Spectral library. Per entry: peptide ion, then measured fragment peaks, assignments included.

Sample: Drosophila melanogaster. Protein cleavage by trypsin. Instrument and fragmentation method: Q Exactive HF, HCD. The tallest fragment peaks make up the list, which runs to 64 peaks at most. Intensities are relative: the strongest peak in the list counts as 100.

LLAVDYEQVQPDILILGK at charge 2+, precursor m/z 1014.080
142.023 9
143.118 9
144.067 11
175.120 10
186.077 20
197.129 8
199.182 21 a2
204.088 13
204.135 21 y2
226.123 8
227.177 58 b2
228.136 9 internal QV
298.213 63 b3
303.477 82
317.221 40 y3
326.172 15 internal PDI
336.276 8
366.141 14
369.284 12
430.304 26 y4
439.257 16 internal PDIL
512.309 12 b5
536.206 10
543.389 26 y5
550.291 9
552.341 12 internal PDILI
578.245 11
656.474 16 y6
758.412 14
868.554 100 y8
919.455 25
932.478 29 b8
978.626 12
979.592 42 y9-NH3
996.626 38 y9
1031.552 13 b9
1045.573 14
1095.688 42 y10
1096.676 15
1159.603 12 b10
1174.569 10
1206.704 17 y11-NH3
1223.733 35 y11
1297.629 11
1324.678 20
1325.197 19
1352.785 35 y12
1515.828 21 y13
1630.869 45 y14
How sure: confident, 99%

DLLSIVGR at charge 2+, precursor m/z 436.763
63.515 2
63.873 2
70.066 5
72.082 3 immonium V
81.793 2
86.097 48 immonium L/I
96.311 2
100.113 37
102.055 2
108.726 2
108.734 3
120.081 2
123.117 3
123.716 2
129.102 3
147.113 3
173.128 5
175.119 9 y1
183.113 4
199.181 2
201.102 4
201.124 100 a2
201.141 2
229.118 38 b2
232.141 6 y2
237.160 28
241.141 2
272.174 3
279.016 3
296.197 4
303.462 10
303.506 5
314.180 3 y3-NH3
331.208 17 y3
342.203 5 b3
348.003 2
411.228 4 b4-H2O
444.294 15 y4
445.303 3
513.313 3 y5-H2O
531.325 74 y5
626.404 3 y6-H2O
644.412 39 y6
743.440 7
744.449 11
How sure: confident, 99%

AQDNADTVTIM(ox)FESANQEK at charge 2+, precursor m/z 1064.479
183.076 9 b2-NH3
200.103 20 b2
230.077 6 internal DN
276.156 6 y2
301.114 13 internal DNA
303.482 23
315.131 9 b3
341.108 5
384.154 7
387.189 6 y3-NH3
401.175 6
412.146 14 b4-NH3
416.140 9 internal DNAD
429.172 14 b4
455.187 7
483.184 8 b5-NH3
484.208 5
499.177 6
500.213 27 b5
501.235 7 y4-NH3
518.258 25 y4
563.332 6
589.298 18 y5
598.222 11
615.234 12 b6
616.245 5
659.303 7 y6-NH3
676.323 45 y6
681.254 12
698.270 9 b7-H2O
699.266 12 b7-NH3
716.297 10 b7
780.317 8
787.355 6 y7-H2O
797.338 8 b8-H2O
798.327 10 b8-NH3
805.369 23 y7
815.354 10 b8
880.375 7
881.367 9
898.399 7 b9-H2O
916.408 5 b9
952.438 47 y8
1035.478 42 y9-CH4SO
1082.451 8 y9-NH3
1099.474 69 y9
1148.560 23 y10-CH4SO
1212.554 35 y10
1249.614 59 y11-CH4SO
1295.606 5 y11-H2O
1296.571 6 y11-NH3
1313.609 100 y11
1348.671 20 y12-CH4SO
1412.672 30 y12
1449.722 16 y13-CH4SO
1513.724 25 y13
1564.751 17 y14-CH4SO
1611.742 6 y14-NH3
1628.762 30 y14
1630.739 5
1635.768 7
1699.768 11 y15
1928.857 8 y17
1929.814 7
How sure: confident, 99%